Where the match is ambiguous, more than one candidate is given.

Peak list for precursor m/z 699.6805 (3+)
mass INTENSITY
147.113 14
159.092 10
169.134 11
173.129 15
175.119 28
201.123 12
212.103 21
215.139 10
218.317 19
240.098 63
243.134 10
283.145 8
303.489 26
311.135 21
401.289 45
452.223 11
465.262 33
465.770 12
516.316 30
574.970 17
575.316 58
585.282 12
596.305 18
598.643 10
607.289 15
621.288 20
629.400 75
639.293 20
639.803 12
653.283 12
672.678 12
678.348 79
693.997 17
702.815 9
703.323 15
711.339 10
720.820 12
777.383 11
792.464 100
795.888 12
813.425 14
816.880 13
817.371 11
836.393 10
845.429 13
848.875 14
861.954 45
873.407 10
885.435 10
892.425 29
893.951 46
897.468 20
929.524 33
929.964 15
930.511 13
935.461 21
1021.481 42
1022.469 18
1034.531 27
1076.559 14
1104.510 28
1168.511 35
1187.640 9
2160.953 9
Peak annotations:
175.119: y1
212.103: a2
240.098: b2
283.145: a3
311.135: b3
401.289: y3
465.262: y7^2
516.316: y4
596.305: y14^3
629.400: y5
653.283: b11^2
678.348: precursor-CH4SO^3
693.997: precursor-NH3^3
711.339: int(PVNRDE)
792.464: y6
795.888: y12^2
813.425: y13-CH4SO^2
845.429: y13^2
848.875: b14^2
861.954: y14-CH4SO^2
885.435: y14-NH3^2
892.425: b8
893.951: y14^2
929.524: y7
1021.481: b9
1076.559: y8
1104.510: b10-CH4SO
1168.511: b10
Proposed sequence: [Gln->pyro-Glu]-QQAPVNRDEM[Oxidation]HYLDLLR (prob. 99%)
Precursor error: +4.2 ppm
Intensity explained: 62%
Cleavages seen: 12 of 16
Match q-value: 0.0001
From protein: Thymidylate synthase (Ts, O76511)
Organism: Drosophila melanogaster
Stretches of unproven order: Q1-Q2, N6-D8

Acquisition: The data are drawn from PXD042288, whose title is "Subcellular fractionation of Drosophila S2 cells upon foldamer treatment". The sample was sourced from Drosophila melanogaster. The study examines how synthetic foldamers that mimic double-stranded DNA affect the chromatin-bound proteome, with a focus on interference with the origin recognition complex. Drosophila cells were grown with 10 µM foldamer or without foldamer for 48 h, then separated into subcellular fractions for proteomic comparison. The sample: material: cultured cells; medium: Schneider's Drosophila medium; time: 48 h. Enzyme: trypsin. Note that the data were acquired on Q Exactive HF with HCD fragmentation.